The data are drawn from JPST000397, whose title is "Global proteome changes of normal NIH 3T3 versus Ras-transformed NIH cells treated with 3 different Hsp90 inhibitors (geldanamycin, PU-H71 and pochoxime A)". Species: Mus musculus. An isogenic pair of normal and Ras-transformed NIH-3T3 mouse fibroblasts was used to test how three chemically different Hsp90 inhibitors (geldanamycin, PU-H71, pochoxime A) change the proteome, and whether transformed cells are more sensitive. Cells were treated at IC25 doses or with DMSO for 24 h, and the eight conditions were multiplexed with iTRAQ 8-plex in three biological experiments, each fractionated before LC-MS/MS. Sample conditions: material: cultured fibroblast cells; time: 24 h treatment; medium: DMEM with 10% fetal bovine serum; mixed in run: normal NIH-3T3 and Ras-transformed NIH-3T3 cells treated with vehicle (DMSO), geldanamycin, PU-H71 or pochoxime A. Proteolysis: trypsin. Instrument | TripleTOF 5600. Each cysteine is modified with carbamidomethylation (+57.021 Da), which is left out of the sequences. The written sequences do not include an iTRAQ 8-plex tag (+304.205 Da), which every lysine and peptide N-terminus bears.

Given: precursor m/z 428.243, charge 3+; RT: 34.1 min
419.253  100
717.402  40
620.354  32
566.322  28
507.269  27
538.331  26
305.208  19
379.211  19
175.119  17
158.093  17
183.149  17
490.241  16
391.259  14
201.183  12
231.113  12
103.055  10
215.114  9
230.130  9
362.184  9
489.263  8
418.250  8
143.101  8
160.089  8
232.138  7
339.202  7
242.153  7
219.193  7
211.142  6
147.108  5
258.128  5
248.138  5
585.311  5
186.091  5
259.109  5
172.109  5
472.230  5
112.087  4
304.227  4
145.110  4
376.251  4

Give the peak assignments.
immonium R-NH3 112.087
y1-NH3 158.093
y1 175.119
int PL-CO 183.149
int PL 211.142
y2-NH3 215.114
y2 232.138
int PLQ 339.202
y3-NH3 362.184
y3 379.211
a1 391.259
b1 419.253
y4-NH3 490.241
y4 507.269
a2 538.331
b2 566.322
y5 620.354
y6 717.402

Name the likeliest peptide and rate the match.
NFPLQFGR, almost certain